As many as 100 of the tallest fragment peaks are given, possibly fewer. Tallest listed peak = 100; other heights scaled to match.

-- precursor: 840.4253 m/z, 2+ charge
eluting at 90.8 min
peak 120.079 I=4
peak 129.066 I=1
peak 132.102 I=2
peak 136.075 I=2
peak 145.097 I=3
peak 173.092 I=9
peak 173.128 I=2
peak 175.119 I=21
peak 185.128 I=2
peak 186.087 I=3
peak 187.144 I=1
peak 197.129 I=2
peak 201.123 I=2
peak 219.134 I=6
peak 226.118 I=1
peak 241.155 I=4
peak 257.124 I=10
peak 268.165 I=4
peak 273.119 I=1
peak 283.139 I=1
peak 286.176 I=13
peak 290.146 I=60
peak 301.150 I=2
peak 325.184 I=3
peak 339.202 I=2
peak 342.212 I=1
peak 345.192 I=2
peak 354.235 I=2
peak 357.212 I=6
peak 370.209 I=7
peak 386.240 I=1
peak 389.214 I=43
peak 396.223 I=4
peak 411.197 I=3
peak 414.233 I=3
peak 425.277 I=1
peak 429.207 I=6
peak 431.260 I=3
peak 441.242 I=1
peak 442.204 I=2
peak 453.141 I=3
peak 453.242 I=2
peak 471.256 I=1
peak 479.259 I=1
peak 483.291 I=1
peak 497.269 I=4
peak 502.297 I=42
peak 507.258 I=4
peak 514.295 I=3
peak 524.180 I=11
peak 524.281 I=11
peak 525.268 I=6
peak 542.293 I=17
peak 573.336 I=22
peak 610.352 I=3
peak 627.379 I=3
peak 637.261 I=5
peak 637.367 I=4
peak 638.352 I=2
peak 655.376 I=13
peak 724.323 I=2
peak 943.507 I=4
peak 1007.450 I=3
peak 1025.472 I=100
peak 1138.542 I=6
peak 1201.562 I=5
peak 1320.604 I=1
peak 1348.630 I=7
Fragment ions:
  175.119 y1 +R
  290.146 y2 +D
  389.214 y3 +V
  502.297 y4 +L
  573.336 y5 +A
  724.323 y6 +C[Trioxidation]
  1025.472 y9 +PGF
  173.092 b2 +TA
  286.176 b3 +I
  357.212 b4 +A
  414.233 b5 +G
  542.293 b6 +Q
  655.376 b7 +I
  273.119 y2-NH3
  1007.450 y9-H2O
  268.165 b3-H2O
  339.202 b4-H2O
  396.223 b5-H2O
  524.281 b6-H2O
  525.268 b6-NH3
  637.367 b7-H2O
  638.352 b7-NH3
  145.097 a2
  386.240 a5
  514.295 a6
  627.379 a7
  129.066 int. AG
  185.128 int. AI
  186.087 int. GQ
  257.124 int. AGQ
  370.209 int. IAGQ
  453.141 int. PGFC[Trioxidation]
  524.180 int. PGFC[Trioxidation]A
  637.261 int. PGFC[Trioxidation]AL
  120.079 Imm-F
Interpretation: TAIAGQIPGFC[Trioxidation]ALVDR (highly likely, 90%)
Elemental formula: C72H118N20O24S | Explained intensity: 83% | Backbone bonds with an ion: 12 of 15 | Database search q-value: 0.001 | Neutral mass: 1678.836 Da | Order not fixed by the main ion series: T1-A2, P8-F10

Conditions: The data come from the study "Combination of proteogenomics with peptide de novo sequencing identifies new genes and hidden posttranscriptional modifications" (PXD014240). Sample origin: Sordaria macrospora. Sample details: strain: R19027 (wild type); genotype: wild type; genome: PRJNA391581; material: mycelium; time: 7 days; medium: BMM liquid medium; method: trypsin digestion, pH 8. Enzyme used for proteolysis: trypsin.